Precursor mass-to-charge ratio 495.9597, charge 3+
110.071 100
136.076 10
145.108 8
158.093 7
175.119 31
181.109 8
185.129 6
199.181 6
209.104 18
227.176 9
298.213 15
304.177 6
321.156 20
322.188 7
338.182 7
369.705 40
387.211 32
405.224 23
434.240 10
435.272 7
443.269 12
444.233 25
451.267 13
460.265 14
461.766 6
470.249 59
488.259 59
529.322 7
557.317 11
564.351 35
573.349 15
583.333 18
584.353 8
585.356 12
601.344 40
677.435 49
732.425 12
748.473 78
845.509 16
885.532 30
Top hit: [iTRAQ4plex]-AGNTIHAILLYR, 99%
Modified residues: an iTRAQ 4-plex tag on the N-terminus
Elemental formula: C65[13C]3H112N19[15N]O17
Monoisotopic mass: 1484.8585 Da
Mass error: -0.8 ppm
Explained intensity: 89%
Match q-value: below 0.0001
Taxon: Mus musculus
Precursor neutral mass: 1484.857 Da
Fragment matches:
110.07  imm H
136.08  imm Y
145.11  cleaved tag
158.09  y1-NH3+
175.12  y1+
181.11  internal HA-CO
185.13  internal AI
199.18  internal IL-CO
209.10  internal HA
227.18  internal IL
298.21  internal AIL
321.16  y2-NH3+
322.19  internal IHA
338.18  y2+
369.71  b6++
387.21  b3+
405.22  b7++
434.24  y3-NH3+
435.27  internal IHAI
443.27  y7++
451.27  y3+
460.27  a4+
461.77  b8++
470.25  b4-H2O+
488.26  b4+
564.35  y4+
573.35  a5+
583.33  b5-H2O+
601.34  b5+
677.44  y5+
748.47  y6+
885.53  y7+

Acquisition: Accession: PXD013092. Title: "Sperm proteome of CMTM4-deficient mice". organism=Mus musculus. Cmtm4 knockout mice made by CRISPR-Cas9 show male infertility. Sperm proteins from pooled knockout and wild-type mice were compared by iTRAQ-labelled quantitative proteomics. The sample: material: sperm; itraq mix: Cmtm4 knockout and wild type. Protease: trypsin. Mass spectrometer used: Q Exactive.